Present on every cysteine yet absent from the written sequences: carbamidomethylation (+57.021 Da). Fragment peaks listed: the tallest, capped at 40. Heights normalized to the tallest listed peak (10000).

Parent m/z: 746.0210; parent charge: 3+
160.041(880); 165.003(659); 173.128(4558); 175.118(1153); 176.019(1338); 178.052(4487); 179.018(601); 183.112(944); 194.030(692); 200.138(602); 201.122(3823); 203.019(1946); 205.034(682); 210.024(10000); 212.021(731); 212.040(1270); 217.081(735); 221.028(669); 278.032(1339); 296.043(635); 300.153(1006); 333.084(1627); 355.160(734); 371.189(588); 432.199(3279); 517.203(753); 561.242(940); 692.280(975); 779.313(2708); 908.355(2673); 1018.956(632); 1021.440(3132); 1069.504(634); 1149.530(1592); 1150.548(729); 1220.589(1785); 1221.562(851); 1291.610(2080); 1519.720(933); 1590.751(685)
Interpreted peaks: y_1+ +R 175.118; y_3+ +PC 432.199; y_4+ +E 561.242; y_5+ +M 692.280; y_6+ +S 779.313; y_7+ +E 908.355; y_8+ +L 1021.440; y_9+ +K 1149.530; y_11+ +AA 1291.610; y_13+ +DI 1519.720; y_14+ +A 1590.751; b_2+ +VT 201.122; b_2-H2O+ 183.112; b_4-H2O+ 355.160; b_11-H2O+ 1069.504; a_2+ 173.128; internal-AK 200.138; internal-TD 217.081; internal-LAD 300.153; internal-DGC 333.084; internal-ADIA 371.189; y_9+ iso1 1150.548
Possible identities:
1. VTDGCLADIAAKLESMEPCR - confident, 99%
Molecular formula: C91H154N26O33S3; Mass error: +3.5 ppm; Share of listed intensity explained: 55%; Protein match: S-sulfo-L-cysteine synthase (O-acetyl-L-serine-dependent), chloroplastic (CS26, O22682); Location: 118-137; Protein's organism: Arabidopsis thaliana; Stretches of unproven order: V1-T2, D3-L6, D8-I9, P18-C19

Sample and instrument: The sample derives from Arabidopsis thaliana. Spectra from Q Exactive.